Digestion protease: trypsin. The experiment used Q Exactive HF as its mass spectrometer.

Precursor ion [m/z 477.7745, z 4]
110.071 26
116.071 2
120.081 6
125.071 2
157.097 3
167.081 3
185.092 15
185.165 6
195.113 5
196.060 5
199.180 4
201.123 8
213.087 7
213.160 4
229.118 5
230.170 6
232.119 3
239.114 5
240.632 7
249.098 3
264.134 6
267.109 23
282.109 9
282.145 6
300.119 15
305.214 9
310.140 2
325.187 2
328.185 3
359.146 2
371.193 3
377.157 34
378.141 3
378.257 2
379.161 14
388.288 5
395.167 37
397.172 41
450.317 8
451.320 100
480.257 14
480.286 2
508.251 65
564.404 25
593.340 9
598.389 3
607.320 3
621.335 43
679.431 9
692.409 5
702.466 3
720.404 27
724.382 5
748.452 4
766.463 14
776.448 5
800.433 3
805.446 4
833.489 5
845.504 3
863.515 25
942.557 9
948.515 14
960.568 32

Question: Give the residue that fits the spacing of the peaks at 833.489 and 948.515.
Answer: A residue mass of 115.027, that of aspartate (D), matches the observed gap of 115.026.

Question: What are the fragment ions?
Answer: y1 = 451.32; y2 = 564.40; y3 = 679.43; y4 = 766.46; y5 = 863.52; y6 = 960.57; b2 = 267.11; b3 = 395.17; b4 = 508.25; b5 = 621.34; b6 = 720.40; b7 = 833.49; b8 = 948.52; y4-H2O = 748.45; y5-H2O = 845.50; y6-H2O = 942.56; y10-NH3^2 = 692.41; b2-H2O = 249.10; b3-H2O = 377.16; b3-NH3 = 378.14; a2 = 239.11; a4 = 480.26; a5 = 593.34; int. PS-CO = 157.10; int. PS-H2O = 167.08; int. PS = 185.09; int. LV-CO = 185.17; int. PP = 195.11; int. LD-CO = 201.12; int. DP = 213.09; int. LV = 213.16; int. LD = 229.12; int. PPS-H2O = 264.13; int. PSD-H2O = 282.11; int. PPS = 282.15; int. PSD = 300.12; int. DPP = 310.14; int. VLD = 328.19; int. EQI = 371.19; int. DPPS = 397.17; Imm-H = 110.07; cleaved tag = 305.21

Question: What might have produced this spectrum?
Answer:
1. HEQILVLDPPSDLK(tmtpro), very high

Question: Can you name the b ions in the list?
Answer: b2, b3, b4, b5, b6, b7 and b8.

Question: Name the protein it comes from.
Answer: Vesicle-associated membrane protein-associated protein A (Vapa, Q9Z270), residues 11 to 24.

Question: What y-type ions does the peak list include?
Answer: y1, y2, y3, y4, y5 and y6.